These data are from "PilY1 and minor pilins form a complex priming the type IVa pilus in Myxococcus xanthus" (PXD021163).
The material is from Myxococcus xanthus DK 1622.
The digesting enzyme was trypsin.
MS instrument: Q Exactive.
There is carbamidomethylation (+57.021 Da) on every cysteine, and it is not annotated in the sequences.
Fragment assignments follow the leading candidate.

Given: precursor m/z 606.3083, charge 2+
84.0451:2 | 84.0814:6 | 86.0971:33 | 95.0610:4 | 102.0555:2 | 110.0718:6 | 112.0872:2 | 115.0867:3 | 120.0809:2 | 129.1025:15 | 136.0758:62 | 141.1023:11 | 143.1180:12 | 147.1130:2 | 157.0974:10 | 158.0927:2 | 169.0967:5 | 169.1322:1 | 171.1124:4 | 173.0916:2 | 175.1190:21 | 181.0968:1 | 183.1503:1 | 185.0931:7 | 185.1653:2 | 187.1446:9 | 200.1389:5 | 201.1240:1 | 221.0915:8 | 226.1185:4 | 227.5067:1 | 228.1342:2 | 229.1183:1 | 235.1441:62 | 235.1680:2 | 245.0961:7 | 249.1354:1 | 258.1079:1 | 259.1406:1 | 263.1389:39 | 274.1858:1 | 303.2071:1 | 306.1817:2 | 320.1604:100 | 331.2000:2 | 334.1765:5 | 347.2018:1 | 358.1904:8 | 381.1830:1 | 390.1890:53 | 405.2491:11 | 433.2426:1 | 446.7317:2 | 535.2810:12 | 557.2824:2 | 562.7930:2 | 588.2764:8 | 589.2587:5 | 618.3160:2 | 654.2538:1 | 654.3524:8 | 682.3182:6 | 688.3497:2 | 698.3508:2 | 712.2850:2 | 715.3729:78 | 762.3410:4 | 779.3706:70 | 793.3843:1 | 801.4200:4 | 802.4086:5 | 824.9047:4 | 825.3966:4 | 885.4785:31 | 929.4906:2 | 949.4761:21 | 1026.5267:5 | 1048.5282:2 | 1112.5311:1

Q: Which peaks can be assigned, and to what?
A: 175.1190 (y1 +R), 347.2018 (y3 +AT), 535.2810 (y5 +ST), 682.3182 (y6 +M[Oxidation]), 779.3706 (y7 +P), 390.1890 (y7^2), 446.7317 (y8^2 +L), 949.4761 (y9 +G), 1112.5311 (y10 +Y), 263.1389 (b2 +VY), 320.1604 (b3 +G), 433.2426 (b4 +L), 158.0927 (y1-NH3), 259.1406 (y2-NH3), 618.3160 (y6-CH4SO), 715.3729 (y7-CH4SO), 762.3410 (y7-NH3), 358.1904 (y7-CH4SO^2), 381.1830 (y7-H2O^2), 885.4785 (y9-CH4SO), 235.1441 (a2), 405.2491 (a4), 143.1180 (internal GL-CO), 171.1124 (internal GL), 173.0916 (internal TA), 221.0915 (internal YG), 245.0961 (internal PM[Oxidation]), 334.1765 (internal YGL), 86.0971 (L/I immonium), 112.0872 (R-NH3 immonium), 136.0758 (Y immonium)

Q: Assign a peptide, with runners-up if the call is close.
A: VYGLPM[Oxidation]STATR
How sure: very high, 99%